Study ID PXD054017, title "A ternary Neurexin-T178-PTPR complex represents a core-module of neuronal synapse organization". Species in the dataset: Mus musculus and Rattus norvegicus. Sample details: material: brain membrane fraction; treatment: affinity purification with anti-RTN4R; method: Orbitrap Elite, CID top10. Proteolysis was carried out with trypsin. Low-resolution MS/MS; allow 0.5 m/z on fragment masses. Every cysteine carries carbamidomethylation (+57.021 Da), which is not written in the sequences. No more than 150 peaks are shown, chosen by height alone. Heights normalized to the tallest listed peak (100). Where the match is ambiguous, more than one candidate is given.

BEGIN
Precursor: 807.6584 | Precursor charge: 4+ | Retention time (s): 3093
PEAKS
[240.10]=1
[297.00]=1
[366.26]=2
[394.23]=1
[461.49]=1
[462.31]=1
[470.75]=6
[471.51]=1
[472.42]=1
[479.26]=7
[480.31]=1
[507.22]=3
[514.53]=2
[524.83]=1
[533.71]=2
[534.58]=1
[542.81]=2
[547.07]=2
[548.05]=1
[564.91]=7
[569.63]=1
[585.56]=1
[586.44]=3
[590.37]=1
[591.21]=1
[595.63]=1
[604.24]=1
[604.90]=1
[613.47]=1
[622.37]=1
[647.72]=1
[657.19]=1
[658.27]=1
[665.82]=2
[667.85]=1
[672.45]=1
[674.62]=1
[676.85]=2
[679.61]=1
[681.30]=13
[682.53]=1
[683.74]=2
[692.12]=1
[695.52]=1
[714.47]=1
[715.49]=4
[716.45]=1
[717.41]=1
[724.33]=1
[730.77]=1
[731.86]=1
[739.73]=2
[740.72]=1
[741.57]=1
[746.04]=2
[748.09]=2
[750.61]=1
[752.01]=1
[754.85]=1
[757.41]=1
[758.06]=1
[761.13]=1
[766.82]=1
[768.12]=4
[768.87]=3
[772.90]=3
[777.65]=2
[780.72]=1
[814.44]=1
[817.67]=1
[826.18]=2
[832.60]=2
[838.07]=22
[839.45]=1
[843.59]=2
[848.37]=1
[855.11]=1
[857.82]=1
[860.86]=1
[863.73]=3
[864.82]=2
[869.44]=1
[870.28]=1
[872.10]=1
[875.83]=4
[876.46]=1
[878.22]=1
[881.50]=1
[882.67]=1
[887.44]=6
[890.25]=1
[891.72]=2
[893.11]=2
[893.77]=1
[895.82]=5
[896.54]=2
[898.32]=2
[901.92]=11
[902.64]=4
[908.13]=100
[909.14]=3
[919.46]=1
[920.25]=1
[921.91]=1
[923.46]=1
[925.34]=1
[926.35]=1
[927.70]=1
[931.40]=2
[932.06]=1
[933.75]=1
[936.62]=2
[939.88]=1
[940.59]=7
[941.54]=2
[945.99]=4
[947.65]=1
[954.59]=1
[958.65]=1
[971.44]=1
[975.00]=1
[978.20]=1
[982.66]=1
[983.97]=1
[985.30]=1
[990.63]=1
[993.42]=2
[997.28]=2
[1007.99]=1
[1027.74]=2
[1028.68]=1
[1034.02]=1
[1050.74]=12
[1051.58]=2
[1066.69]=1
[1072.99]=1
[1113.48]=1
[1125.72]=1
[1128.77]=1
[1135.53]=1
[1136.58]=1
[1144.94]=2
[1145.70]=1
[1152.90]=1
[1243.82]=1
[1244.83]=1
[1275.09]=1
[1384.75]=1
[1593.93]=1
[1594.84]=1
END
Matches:
- [Gln->pyro-Glu]-QQGPIPIAHCERETISAIDTSPKENTPVR 99%
Molecular formula: C137H223N41O47S
Theoretical neutral mass: 3226.6041 Da
Explained intensity: 48%
Cleavages seen: 7 of 28
Order taken from the database: Q1-I5, P6-I7, A8-A17, T20-S21, P22-K23, E24-R29
Fragment annotation:
- y8++, 470.75
- a5+, 479.26
- b5+, 507.22
- y10++, 564.91
- y6+, 715.49
- y6+ iso1, 716.45
- y22+++, 838.07
- y24-H2O+++, 901.92
- y24+++, 908.13
- b17++, 936.62
- y8+, 940.59
- y8+ iso1, 941.54
- b18++, 993.42
- b19++, 1050.74